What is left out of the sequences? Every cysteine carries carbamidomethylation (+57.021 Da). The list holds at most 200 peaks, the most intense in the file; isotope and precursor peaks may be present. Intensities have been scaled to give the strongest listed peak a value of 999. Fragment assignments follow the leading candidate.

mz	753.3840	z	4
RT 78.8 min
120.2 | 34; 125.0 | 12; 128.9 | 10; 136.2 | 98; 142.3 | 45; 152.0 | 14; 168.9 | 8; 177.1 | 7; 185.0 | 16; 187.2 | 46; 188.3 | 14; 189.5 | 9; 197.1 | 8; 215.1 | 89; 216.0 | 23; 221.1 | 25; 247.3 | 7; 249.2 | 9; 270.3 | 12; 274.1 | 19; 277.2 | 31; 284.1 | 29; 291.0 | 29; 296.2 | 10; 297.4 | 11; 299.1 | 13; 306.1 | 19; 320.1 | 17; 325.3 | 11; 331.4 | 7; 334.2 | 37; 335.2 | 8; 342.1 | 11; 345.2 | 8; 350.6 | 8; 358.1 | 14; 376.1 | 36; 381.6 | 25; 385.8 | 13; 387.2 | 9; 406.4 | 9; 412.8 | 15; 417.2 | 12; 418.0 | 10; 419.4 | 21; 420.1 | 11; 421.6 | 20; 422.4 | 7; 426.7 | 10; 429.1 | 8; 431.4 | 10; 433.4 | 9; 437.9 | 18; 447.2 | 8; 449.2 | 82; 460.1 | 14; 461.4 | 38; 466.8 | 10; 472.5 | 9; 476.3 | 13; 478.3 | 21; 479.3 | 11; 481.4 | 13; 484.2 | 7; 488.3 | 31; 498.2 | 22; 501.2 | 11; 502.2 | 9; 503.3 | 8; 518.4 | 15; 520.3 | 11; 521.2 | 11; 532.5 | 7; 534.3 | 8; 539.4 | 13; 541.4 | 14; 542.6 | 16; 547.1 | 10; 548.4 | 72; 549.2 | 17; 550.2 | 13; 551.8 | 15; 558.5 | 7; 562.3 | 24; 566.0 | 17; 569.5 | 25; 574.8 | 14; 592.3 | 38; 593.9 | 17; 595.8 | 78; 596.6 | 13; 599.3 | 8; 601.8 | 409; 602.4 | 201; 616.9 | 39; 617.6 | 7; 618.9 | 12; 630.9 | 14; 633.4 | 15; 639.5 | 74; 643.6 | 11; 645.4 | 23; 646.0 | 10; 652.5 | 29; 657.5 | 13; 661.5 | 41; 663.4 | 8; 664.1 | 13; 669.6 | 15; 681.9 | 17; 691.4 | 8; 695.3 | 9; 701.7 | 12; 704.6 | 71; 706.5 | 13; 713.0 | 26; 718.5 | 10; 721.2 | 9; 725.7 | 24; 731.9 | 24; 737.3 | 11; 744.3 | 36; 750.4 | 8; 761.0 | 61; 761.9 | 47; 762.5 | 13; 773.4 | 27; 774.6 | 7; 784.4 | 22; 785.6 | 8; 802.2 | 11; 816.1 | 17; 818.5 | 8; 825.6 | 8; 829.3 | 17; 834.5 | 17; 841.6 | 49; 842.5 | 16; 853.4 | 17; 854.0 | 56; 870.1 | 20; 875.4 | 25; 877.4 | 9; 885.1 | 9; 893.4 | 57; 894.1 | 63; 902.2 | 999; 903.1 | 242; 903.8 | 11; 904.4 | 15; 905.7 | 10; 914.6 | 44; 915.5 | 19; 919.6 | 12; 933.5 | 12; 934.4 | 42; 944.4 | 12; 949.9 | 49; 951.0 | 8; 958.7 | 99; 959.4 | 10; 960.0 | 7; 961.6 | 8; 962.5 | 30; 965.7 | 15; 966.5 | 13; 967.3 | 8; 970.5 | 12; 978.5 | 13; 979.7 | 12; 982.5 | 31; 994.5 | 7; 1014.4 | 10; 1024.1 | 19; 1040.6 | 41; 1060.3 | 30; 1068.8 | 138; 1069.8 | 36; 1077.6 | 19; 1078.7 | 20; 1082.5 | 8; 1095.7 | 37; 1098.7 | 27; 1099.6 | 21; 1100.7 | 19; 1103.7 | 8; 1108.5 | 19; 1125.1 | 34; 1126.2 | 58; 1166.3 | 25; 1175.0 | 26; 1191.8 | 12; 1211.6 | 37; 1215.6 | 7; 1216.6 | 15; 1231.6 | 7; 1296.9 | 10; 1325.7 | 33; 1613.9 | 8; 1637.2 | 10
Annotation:
* 419.4 = y3 +MIR
* 704.6 = y6 +SVV
* 841.6 = y7 +H
* 1098.7 = y9 +QE
* 1211.6 = y10 +L
* 1325.7 = y11 +N
* 731.9 = y12^2+ +H
* 902.2 = y16^2+
* 601.8 = y16^3+
* 958.7 = y17^2+ +I
* 1068.8 = y19^2+ +GY
* 1125.1 = y20^2+ +I
* 215.1 = b2 +LT
* 875.4 = b8
* 1095.7 = b10 +GY
* 645.4 = b6-H2O
* 744.3 = b7-H2O
* 187.2 = a2
* 120.2 = immonium F
* 136.2 = immonium Y
* 842.5 = y7 iso1
* 1099.6 = y9 iso1
Peptide matches:
1. LTN(+0.98)GFEVIGYIPGEGHNLQEHSVVMIR	90%
Mods: deamidation on N3; Calculated mass: 3009.5018 Da; Share of listed intensity explained: 39%; Bonds covered: 12 of 26; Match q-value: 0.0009; Source protein: Small ribosomal subunit protein uS12 (rpsL, A9W4P6); Protein positions: 57-83; Species: Methylorubrum extorquens; Neutral mass: 3009.507 Da; Residues whose order the peaks leave open: L1-T2, N3-V7, G9-Y10, P12-G15, Q19-E20, S22-V24, M25-R27

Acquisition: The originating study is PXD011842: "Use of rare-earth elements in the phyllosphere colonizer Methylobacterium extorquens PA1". Sampled organism(s): Methylorubrum extorquens PA1. The sample: strain: PA1; material: bacterial cells. The proteins underwent trypsin digestion. Data were collected with HCD fragmentation on Orbitrap Fusion. Expect fragment mass errors of up to 0.5 m/z.